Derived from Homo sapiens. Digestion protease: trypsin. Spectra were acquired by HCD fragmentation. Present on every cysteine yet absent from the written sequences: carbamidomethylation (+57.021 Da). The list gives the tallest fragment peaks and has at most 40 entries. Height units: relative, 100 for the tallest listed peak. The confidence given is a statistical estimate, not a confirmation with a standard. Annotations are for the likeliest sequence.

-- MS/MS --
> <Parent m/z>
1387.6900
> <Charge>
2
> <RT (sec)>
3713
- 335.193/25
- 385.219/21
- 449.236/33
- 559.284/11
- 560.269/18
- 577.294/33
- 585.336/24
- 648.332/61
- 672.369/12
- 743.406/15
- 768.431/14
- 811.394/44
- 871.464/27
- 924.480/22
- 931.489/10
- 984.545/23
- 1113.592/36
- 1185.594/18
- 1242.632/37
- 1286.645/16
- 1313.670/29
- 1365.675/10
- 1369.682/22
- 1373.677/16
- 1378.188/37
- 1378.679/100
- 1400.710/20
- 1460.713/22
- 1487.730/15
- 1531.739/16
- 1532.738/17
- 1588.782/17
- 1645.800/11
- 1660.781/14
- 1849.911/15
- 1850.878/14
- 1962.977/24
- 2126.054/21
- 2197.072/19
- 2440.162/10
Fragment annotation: y3 (335.193), y4 (449.236), y5 (577.294), y6 (648.332), y7 (811.394), y8 (924.480), y11 (1185.594), y12 (1286.645), y13 (1373.677), y14 (1460.713), y15 (1531.739), y16 (1660.781), b3 (385.219), b5 (585.336), b6 (672.369), b7 (743.406), b8 (871.464), b9 (984.545), b10 (1113.592), b11 (1242.632), b12 (1313.670), b13 (1400.710), b14 (1487.730), b15 (1588.782), b16 (1645.800), b19 (1962.977), b20 (2126.054), b21 (2197.072), y5-18 (559.284), y5-17 (560.269), p-18^2 (1378.188), p-17^2 (1378.679), y15 isotope (1532.738)
Sequence: RVESISAQLEEASSTGGFLYAQNSTK selected as M+1 [high, 90%]
Theoretical neutral mass: 2772.3566 Da | Intensity explained: 90% | Backbone bonds with an ion: 19 of 25 | Source protein: Kv channel-interacting protein 4 (KCNIP4, Q6PIL6) | Protein positions: 5-30 | Precursor neutral mass: 2773.365 Da (M+1 peak)